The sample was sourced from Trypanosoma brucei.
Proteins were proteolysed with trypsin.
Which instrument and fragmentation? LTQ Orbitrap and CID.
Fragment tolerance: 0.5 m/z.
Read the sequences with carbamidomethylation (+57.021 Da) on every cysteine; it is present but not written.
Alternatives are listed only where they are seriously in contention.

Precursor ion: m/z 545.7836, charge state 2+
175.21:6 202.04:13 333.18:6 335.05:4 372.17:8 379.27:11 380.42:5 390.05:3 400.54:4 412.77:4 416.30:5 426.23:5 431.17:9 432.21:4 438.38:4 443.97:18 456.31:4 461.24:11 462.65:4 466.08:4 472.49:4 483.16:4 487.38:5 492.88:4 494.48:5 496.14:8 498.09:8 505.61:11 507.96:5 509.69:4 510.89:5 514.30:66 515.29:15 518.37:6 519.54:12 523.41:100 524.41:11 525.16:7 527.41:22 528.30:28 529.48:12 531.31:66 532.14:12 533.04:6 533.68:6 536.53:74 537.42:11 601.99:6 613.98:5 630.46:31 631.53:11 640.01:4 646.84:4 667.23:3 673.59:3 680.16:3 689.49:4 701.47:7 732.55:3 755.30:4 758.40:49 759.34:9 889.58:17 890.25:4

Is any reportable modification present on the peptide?
Negative.

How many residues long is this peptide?
The peptide has 11 residues.

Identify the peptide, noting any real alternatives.
SNMGAVPSSIK, 0.98

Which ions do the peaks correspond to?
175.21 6 unassigned
202.04 13 b(2)+
333.18 6 b(3)+
335.05 4 unassigned
372.17 8 b(4)-H2O+
379.27 11 unassigned
380.42 5 unassigned
390.05 3 b(4)+
400.54 4 unassigned
412.77 4 unassigned
416.30 5 y(4)-H2O+
426.23 5 unassigned
431.17 9 unassigned
432.21 4 unassigned
438.38 4 unassigned
443.97 18 unassigned
456.31 4 unassigned
461.24 11 b(5)+
462.65 4 unassigned
466.08 4 unassigned
472.49 4 unassigned
483.16 4 unassigned
487.38 5 unassigned
492.88 4 unassigned
494.48 5 unassigned
496.14 8 unassigned
498.09 8 unassigned
505.61 11 unassigned
507.96 5 unassigned
509.69 4 unassigned
510.89 5 unassigned
514.30 66 y(5)-NH3+
515.29 15 y(5)-NH3+ iso1
518.37 6 unassigned
519.54 12 unassigned
523.41 100 unassigned
524.41 11 unassigned
525.16 7 unassigned
527.41 22 unassigned
528.30 28 unassigned
529.48 12 unassigned
531.31 66 y(5)+
532.14 12 y(5)+ iso1
533.04 6 unassigned
533.68 6 unassigned
536.53 74 precursor-H2O++
537.42 11 unassigned
601.99 6 unassigned
613.98 5 unassigned
630.46 31 y(6)+
631.53 11 y(6)+ iso1
640.01 4 unassigned
646.84 4 unassigned
667.23 3 unassigned
673.59 3 unassigned
680.16 3 unassigned
689.49 4 unassigned
701.47 7 y(7)+
732.55 3 unassigned
755.30 4 unassigned
758.40 49 y(8)+
759.34 9 y(8)+ iso1
889.58 17 y(9)+
890.25 4 unassigned

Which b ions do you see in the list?
b2, b3, b4 and b5.

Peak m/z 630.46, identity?
m/z 630.46 is identified as y(6)+, representing the last 6 residues (VPSSIK), charge 1+.